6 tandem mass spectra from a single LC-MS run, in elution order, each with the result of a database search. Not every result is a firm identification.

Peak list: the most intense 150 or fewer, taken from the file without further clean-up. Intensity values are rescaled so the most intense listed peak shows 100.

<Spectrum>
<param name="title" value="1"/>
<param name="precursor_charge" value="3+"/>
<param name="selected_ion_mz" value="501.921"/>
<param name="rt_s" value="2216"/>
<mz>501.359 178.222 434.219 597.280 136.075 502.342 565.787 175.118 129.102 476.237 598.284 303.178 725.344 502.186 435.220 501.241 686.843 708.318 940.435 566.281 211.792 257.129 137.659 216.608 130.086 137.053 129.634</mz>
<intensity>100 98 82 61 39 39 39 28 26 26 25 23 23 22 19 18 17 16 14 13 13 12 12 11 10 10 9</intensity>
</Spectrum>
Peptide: K(gg)AHLTNQYMQR
Estimated confidence: 99%
Next best: none close
Theoretical neutral mass: 1502.7412 Da
Annotation:
* 175.118 = y1
* 303.178 = y2
* 434.219 = y3
* 597.280 = y4
* 725.344 = y5
* 940.435 = y7
* 708.318 = y5-17
* 136.075 = immonium Y
* 435.220 = y3+i
* 598.284 = y4+i

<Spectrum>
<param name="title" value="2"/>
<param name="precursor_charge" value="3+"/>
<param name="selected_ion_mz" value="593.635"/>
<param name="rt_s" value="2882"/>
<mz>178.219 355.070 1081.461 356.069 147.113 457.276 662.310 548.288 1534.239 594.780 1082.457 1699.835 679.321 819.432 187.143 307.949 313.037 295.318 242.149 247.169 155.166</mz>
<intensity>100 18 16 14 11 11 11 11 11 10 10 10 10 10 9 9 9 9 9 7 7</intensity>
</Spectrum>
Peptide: IQTLK(gg)SNNSMAQAMK
Estimated confidence: 90%
Next best: none close
Theoretical neutral mass: 1777.8815 Da
Annotation:
* 147.113 = y1
* 548.288 = y5
* 679.321 = y6
* 1081.461 = y10
* 662.310 = y11(2+)
* 242.149 = b2
* 457.276 = int. TLK(gg)
* 1082.457 = y10+i

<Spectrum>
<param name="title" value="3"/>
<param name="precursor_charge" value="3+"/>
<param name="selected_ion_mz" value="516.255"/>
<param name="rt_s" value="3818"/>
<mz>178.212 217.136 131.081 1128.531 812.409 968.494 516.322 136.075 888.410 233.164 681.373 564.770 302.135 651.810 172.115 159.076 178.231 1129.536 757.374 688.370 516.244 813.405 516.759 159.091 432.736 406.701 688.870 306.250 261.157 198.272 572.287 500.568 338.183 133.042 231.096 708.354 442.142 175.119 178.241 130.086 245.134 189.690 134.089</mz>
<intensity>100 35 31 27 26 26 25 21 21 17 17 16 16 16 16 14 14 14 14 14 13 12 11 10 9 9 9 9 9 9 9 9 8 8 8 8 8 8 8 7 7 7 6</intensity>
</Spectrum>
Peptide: SAFLC(cam)GVMK(gg)TYR
Estimated confidence: 99%
Next best: none close
Theoretical neutral mass: 1545.7432 Da
Annotation:
* 175.119 = y1
* 338.183 = y2
* 681.373 = y4
* 812.409 = y5
* 968.494 = y7
* 1128.531 = y8
* 564.770 = y8(2+)
* 159.076 = b2
* 131.081 = a2
* 133.042 = immonium C(cam)
* 136.075 = immonium Y
* 813.405 = y5+i
* 1129.536 = y8+i

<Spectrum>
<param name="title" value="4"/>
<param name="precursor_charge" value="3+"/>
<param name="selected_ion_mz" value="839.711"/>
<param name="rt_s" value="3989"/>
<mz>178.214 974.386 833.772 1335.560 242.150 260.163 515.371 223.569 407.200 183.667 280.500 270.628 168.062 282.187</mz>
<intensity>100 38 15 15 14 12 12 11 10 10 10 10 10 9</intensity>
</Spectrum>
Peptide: MQNHGYENPTYK(gg)YLEQM(ox)QI
Estimated confidence: 60%
Next best: something unlisted, 40%
Annotation:
* 260.163 = y2
* 407.200 = y3
* 974.386 = b8
* 1335.560 = b11
* 242.150 = y2-18

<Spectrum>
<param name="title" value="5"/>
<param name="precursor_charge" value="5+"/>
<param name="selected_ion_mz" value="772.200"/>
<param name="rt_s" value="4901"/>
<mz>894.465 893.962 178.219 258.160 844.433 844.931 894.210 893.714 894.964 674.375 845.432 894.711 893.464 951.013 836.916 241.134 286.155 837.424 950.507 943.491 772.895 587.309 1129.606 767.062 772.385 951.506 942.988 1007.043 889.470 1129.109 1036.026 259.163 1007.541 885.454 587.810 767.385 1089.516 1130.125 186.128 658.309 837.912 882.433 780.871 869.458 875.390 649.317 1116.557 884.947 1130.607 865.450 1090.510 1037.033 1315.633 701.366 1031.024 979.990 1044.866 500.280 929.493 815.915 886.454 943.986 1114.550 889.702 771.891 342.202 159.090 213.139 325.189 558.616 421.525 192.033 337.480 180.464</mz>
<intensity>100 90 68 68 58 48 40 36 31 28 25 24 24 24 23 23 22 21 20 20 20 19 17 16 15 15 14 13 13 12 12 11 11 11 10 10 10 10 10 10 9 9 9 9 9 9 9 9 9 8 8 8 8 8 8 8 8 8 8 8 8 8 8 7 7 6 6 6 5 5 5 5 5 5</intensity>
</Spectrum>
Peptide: WVPEITHHC(cam)PK(gg)TPFLLVGTQIDLRDDPSTIEK
Estimated confidence: 90%
Next best: none close
Theoretical neutral mass: 3855.9618 Da
Annotation:
* 674.375 = y6
* 587.309 = y10(2+)
* 701.366 = y12(2+)
* 815.915 = y14(2+)
* 844.433 = y15(2+)
* 893.962 = y16(2+)
* 950.507 = y17(2+)
* 1007.043 = y18(2+)
* 1129.109 = y20(2+)
* 286.155 = b2
* 1036.026 = b16(2+)
* 885.454 = y16-17(2+)
* 258.160 = a2
* 342.202 = int. IDL
* 159.090 = immonium W
* 259.163 = a2+i
* 587.810 = y10(2+)+i
* 844.931 = y15(2+)+i
* 845.432 = y15(2+)+2i
* 894.465 = y16(2+)+i
* 894.964 = y16(2+)+2i
* 951.013 = y17(2+)+i
* 1007.541 = y18(2+)+i
* 1129.606 = y20(2+)+i

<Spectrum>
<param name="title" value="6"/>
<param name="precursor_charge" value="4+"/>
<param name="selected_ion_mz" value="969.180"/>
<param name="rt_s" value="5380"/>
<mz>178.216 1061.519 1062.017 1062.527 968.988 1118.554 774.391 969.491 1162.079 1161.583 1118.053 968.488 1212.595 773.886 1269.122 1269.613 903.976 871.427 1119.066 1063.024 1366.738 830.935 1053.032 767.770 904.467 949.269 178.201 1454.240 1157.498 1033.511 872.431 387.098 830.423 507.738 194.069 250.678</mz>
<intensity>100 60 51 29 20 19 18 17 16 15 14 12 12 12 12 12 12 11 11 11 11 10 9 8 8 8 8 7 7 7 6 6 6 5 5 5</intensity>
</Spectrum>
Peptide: EC(cam)DSDDNMGAK(gg)NTSIGEEFISTEDVELEEAIRR
Estimated confidence: 90%
Next best: none close
Theoretical neutral mass: 3872.6953 Da
Annotation:
* 773.886 = y13(2+)
* 830.423 = y14(2+)
* 903.976 = y15(2+)
* 1061.519 = y18(2+)
* 1118.053 = y19(2+)
* 1161.583 = y20(2+)
* 1269.122 = y22(2+)
* 1454.240 = y25(2+)
* 387.098 = b3-18
* 949.269 = b8-18
* 767.770 = b13-18(2+)
* 774.391 = y13(2+)+i
* 1062.017 = y18(2+)+i
* 1062.527 = y18(2+)+2i
* 1063.024 = y18(2+)+3i
* 1118.554 = y19(2+)+i
* 1162.079 = y20(2+)+i
* 1269.613 = y22(2+)+i

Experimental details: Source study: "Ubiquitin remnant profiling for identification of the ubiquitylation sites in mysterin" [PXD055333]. Sampled organism(s): Homo sapiens. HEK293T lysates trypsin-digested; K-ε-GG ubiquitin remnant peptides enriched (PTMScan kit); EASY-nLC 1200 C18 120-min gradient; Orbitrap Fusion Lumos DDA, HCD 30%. For digestion, trypsin was used. Fragmentation was carried out by HCD, with Orbitrap Fusion Lumos as the instrument.